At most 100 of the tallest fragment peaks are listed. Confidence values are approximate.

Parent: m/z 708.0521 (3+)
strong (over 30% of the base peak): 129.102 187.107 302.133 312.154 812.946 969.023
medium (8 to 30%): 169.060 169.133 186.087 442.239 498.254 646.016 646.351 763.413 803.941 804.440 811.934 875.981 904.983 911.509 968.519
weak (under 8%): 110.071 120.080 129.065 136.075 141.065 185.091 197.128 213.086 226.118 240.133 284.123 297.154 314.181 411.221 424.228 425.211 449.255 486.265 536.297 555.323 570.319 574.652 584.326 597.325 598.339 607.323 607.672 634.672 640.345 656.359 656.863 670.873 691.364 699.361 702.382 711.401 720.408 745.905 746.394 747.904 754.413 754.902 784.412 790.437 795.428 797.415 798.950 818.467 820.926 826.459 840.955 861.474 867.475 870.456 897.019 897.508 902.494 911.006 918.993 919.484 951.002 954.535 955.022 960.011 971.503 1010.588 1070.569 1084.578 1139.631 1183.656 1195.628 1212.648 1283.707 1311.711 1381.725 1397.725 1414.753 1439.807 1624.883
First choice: GQKQIWRIEGSNKVPVDPA - very high
Chemical formula: C94H152N28O28
Backbone bonds with an ion: 13 of 18
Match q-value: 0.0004
Protein match: Gelsolin (GSN, P06396)
Location: 445-463
Measured neutral mass: 2121.134 Da
What each peak is: b2-NH3 at 169.060, int. VP-CO at 169.133, int. DP-CO at 185.091, b2 at 186.087, y2 at 187.107, int. VP at 197.128, int. DP at 213.086, y3-H2O at 284.123, b3-NH3 at 297.154, y3 at 302.133, int. PVD at 312.154, b3 at 314.181, int. VPVD at 411.221, b4-H2O at 424.228, b4-NH3 at 425.211, b4 at 442.239, b7^2 at 449.255, y5 at 498.254, b5 at 555.323, b9^2 at 570.319, int. QIWR at 584.326, y6 at 597.325, b12^2 at 699.361, b13-H2O^2 at 754.413, b13-NH3^2 at 754.902, b13^2 at 763.413, y14^2 at 784.412, b14-H2O^2 at 803.941, b14-NH3^2 at 804.440, b14^2 at 812.946, y15^2 at 840.955, b15^2 at 861.474, b7 at 897.508, b16-NH3^2 at 902.494, y16^2 at 904.983, b16^2 at 911.006, b16^2 iso1 at 911.509, b17-NH3^2 at 960.011, b17^2 at 968.519, y17^2 at 969.023, b8 at 1010.588, b9 at 1139.631, b12 at 1397.725, b14 at 1624.883

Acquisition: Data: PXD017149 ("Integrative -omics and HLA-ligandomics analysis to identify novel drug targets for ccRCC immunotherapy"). This sample is of Homo sapiens origin. Conditions of this sample: material: tumor tissue; clinical group: clear cell renal cell carcinoma; extract: HLA class II peptides (Tü39 and L243 immunoprecipitation). Protease: none. Mass spectrometer: LTQ Orbitrap. Fragmentation method: HCD.